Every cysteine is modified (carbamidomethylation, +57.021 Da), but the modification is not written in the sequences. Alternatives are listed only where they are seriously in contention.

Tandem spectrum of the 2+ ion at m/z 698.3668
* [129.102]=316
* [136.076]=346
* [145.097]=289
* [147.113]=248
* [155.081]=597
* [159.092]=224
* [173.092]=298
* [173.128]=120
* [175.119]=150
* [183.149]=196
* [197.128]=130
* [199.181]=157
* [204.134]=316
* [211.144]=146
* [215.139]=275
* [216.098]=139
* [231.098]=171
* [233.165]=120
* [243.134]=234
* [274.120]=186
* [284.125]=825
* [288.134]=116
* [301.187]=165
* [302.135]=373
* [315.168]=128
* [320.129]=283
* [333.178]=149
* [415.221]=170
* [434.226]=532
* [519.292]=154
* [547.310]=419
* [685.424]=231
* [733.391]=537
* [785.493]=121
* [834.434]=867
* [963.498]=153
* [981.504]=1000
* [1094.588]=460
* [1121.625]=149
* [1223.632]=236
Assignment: ATELFTWLTEGK
Estimated confidence: 99%
Modifications: none | Formula: C65H98N14O20 | Precursor error: +7.8 ppm | Bond coverage: 10 of 11 | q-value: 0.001 | Measured neutral mass: 1394.719 Da
Fragment annotation:
y(1)-H2O+ 129.102
a(2)+ 145.097
y(1)+ 147.113
b(2)-H2O+ 155.081
immonium W 159.092
b(2)+ 173.092
LT-H2O internal 197.128
y(2)+ 204.134
LT internal 215.139
TE internal 231.098
EL internal 243.134
b(3)-H2O+ 284.125
TW internal 288.134
b(3)+ 302.135
y(3)-H2O+ 315.168
y(3)+ 333.178
b(4)+ 415.221
y(4)+ 434.226
y(5)+ 547.310
y(6)+ 733.391
y(7)+ 834.434
y(8)-H2O+ 963.498
y(8)+ 981.504
y(9)+ 1094.588
y(10)+ 1223.632

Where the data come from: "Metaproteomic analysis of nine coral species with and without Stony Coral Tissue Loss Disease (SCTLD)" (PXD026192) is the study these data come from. Sample conditions: organism: Colpophyllia natans; material: coral nubbin (tissue with skeleton). Protease for the digest: trypsin. The instrument was Orbitrap Fusion Lumos.